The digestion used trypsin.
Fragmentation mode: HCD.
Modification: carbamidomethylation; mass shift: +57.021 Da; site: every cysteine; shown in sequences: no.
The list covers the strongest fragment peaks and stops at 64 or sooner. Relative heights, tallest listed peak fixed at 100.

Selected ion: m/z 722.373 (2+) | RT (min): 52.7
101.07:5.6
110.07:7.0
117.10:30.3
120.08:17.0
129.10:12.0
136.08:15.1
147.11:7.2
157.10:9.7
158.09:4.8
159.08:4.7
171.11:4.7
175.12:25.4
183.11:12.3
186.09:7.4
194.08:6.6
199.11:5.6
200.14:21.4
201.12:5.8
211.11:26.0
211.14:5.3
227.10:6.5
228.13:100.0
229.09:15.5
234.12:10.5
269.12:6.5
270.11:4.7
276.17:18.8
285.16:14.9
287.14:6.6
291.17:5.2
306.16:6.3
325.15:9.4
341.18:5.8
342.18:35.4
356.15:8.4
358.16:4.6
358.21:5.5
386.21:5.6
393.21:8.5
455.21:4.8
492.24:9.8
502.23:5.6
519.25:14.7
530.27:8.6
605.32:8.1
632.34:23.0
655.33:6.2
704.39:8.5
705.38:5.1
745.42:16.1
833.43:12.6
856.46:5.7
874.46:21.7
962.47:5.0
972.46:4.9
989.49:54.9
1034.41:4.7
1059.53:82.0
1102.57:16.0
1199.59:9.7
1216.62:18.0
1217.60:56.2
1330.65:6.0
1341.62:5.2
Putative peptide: INNIDEILNETR (0.90)
Mods: none; Molecular formula: C60H102N18O23; Matched intensity: 49%; Backbone bonds with an ion: 10 of 11; Neutral mass: 1442.731 Da
Peak annotations:
101.07:5.6 [unassigned]
110.07:7.0 [unassigned]
117.10:30.3 [unassigned]
120.08:17.0 [unassigned]
129.10:12.0 [unassigned]
136.08:15.1 [unassigned]
147.11:7.2 [unassigned]
157.10:9.7 [unassigned]
158.09:4.8 [y1-NH3]
159.08:4.7 [unassigned]
171.11:4.7 [unassigned]
175.12:25.4 [y1]
183.11:12.3 [unassigned]
186.09:7.4 [unassigned]
194.08:6.6 [unassigned]
199.11:5.6 [unassigned]
200.14:21.4 [a2]
201.12:5.8 [unassigned]
211.11:26.0 [b2-NH3]
211.14:5.3 [unassigned]
227.10:6.5 [unassigned]
228.13:100.0 [b2]
229.09:15.5 [internal-NN]
234.12:10.5 [unassigned]
269.12:6.5 [unassigned]
270.11:4.7 [unassigned]
276.17:18.8 [y2]
285.16:14.9 [unassigned]
287.14:6.6 [unassigned]
291.17:5.2 [unassigned]
306.16:6.3 [unassigned]
325.15:9.4 [b3-NH3]
341.18:5.8 [unassigned]
342.18:35.4 [b3]
356.15:8.4 [unassigned]
358.16:4.6 [internal-IDE]
358.21:5.5 [unassigned]
386.21:5.6 [unassigned]
393.21:8.5 [unassigned]
455.21:4.8 [unassigned]
492.24:9.8 [unassigned]
502.23:5.6 [y4-NH3]
519.25:14.7 [y4]
530.27:8.6 [unassigned]
605.32:8.1 [unassigned]
632.34:23.0 [y5]
655.33:6.2 [unassigned]
704.39:8.5 [unassigned]
705.38:5.1 [unassigned]
745.42:16.1 [y6]
833.43:12.6 [unassigned]
856.46:5.7 [unassigned]
874.46:21.7 [y7]
962.47:5.0 [unassigned]
972.46:4.9 [y8-NH3]
989.49:54.9 [y8]
1034.41:4.7 [unassigned]
1059.53:82.0 [unassigned]
1102.57:16.0 [y9]
1199.59:9.7 [y10-NH3]
1216.62:18.0 [y10]
1217.60:56.2 [unassigned]
1330.65:6.0 [y11]
1341.62:5.2 [unassigned]